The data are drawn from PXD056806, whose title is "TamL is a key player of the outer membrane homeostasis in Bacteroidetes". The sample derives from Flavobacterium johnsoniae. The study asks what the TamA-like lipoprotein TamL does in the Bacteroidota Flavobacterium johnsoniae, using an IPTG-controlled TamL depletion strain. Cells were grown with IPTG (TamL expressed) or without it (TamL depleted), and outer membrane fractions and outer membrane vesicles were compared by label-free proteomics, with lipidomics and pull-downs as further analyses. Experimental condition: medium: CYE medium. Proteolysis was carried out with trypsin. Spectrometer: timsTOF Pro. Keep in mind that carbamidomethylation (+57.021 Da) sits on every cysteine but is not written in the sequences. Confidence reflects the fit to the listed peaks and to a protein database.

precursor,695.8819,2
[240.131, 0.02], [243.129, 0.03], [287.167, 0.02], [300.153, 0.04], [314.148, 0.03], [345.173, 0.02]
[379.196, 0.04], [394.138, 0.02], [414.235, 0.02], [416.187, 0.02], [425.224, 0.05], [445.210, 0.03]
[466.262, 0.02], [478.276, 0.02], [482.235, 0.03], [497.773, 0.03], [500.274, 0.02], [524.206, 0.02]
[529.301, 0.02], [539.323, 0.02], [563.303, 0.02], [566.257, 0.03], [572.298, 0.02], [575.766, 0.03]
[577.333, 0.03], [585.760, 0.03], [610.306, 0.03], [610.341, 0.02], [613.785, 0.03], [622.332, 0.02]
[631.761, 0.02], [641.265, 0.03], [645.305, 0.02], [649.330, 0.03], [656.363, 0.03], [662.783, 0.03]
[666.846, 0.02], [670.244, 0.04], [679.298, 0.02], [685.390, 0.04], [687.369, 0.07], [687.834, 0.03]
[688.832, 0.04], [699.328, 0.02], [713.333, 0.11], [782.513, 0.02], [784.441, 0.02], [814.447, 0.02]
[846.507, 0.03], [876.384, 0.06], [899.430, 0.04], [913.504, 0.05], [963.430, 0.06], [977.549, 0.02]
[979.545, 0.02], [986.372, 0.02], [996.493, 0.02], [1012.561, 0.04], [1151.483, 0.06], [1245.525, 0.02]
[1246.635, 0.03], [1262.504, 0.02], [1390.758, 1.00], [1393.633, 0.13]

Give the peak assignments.
* 1390.758 = prec
* 687.369 = prec-NH3²⁺
* 913.504 = b9
* 379.196 = y3
* 1012.561 = b10
* 685.390 = b7
* 577.333 = y5
* 497.773 = b10-H2O²⁺
* 572.298 = b6
* 478.276 = y4
* 814.447 = b8
* 563.303 = b11-H2O²⁺
* 414.235 = b4
* 287.167 = a3
* 977.549 = y9
* 240.131 = b2-H2O

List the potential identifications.
  KEGVSALEVVMTK | very strong

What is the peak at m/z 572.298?
m/z 572.298 corresponds to b6, i.e. the first 6 residues (KEGVSA), charge 1+.

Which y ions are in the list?
y3, y4, y5 and y9.

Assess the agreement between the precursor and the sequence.
The error is -3.2 ppm relative to the theoretical m/z of 695.8842.